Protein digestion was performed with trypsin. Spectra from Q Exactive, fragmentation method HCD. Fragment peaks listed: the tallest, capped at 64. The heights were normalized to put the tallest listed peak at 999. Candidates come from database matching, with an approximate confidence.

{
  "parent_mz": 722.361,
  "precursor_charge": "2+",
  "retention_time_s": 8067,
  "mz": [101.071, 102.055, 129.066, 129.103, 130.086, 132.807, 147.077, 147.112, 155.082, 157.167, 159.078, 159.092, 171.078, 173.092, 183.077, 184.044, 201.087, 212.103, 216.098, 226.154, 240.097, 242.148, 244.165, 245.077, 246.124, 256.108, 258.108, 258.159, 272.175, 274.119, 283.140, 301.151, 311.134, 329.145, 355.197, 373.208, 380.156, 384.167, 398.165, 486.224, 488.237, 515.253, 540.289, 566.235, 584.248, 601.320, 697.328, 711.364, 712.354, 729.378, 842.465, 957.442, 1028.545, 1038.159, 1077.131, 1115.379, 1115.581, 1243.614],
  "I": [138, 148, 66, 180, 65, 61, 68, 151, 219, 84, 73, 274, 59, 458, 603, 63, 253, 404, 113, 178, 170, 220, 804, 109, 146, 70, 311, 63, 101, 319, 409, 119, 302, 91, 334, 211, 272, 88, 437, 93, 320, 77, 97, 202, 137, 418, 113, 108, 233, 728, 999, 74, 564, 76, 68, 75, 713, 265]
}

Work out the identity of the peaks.
  147.112 y1 +K
  244.165 y2 +P
  373.208 y3 +E
  488.237 y4 +D
  601.320 y5 +L
  729.378 y6 +Q
  842.465 y7 +I
  1028.545 y8 +W
  1115.581 y9 +S
  1243.614 y11 +GA
  201.087 b2 +EA
  258.108 b3 +G
  329.145 b4 +A
  129.103 y1-H2O
  130.086 y1-NH3
  226.154 y2-H2O
  355.197 y3-H2O
  711.364 y6-H2O
  712.354 y6-NH3
  183.077 b2-H2O
  240.097 b3-H2O
  311.134 b4-H2O
  398.165 b5-H2O
  584.248 b6-H2O
  697.328 b7-H2O
  102.055 a1
  173.092 a2
  301.151 a4
  129.066 internal AG
  159.078 internal AS
  216.098 internal GAS
  242.148 internal IQ
  245.077 internal DE
  246.124 internal SW-CO
  256.108 internal SW-H2O
  274.119 internal SW
  101.071 imm Q
  159.092 imm W

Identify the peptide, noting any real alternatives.
- EAGASWIQLDEPK (confidence 99%)